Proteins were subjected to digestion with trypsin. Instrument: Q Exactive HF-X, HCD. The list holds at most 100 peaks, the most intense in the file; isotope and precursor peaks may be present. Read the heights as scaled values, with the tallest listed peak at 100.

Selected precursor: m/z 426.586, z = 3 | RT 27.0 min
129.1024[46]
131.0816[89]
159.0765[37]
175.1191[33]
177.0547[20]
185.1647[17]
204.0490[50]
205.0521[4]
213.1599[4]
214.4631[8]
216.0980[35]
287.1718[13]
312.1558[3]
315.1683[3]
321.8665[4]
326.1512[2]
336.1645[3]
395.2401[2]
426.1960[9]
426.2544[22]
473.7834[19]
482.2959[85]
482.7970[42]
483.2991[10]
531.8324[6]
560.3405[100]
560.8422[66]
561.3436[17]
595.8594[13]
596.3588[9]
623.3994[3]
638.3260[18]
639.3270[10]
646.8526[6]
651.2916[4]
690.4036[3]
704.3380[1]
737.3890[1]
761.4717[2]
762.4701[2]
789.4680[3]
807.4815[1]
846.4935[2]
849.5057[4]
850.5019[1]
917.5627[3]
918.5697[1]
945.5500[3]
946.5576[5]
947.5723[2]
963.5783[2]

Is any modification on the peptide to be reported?
Nope.

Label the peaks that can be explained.
560.3405  y10++
131.0816  a2+
482.2959  y8++
560.8422  y10++ isotope
482.7970  y8++ isotope
159.0765  b2+
216.0980  b3+
175.1191  y1+
473.7834  y8-NH3++
638.3260  b7-NH3+
561.3436  y10++ 2nd isotope
185.1647  int. VI-CO
287.1718  a4+
595.8594  y11++
483.2991  y8++ 2nd isotope
639.3270  b7-NH3+ isotope
596.3588  y11++ isotope
531.8324  y9++
946.5576  y8-NH3+
213.1599  int. VI
623.3994  y5+
315.1683  b4+
690.4036  int. PSRVIH
963.5783  y8+
737.3890  b8-NH3+

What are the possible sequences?
SAGVPSRVIHVR [high, 99%]

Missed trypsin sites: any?
Number missed: 1, directly after R7.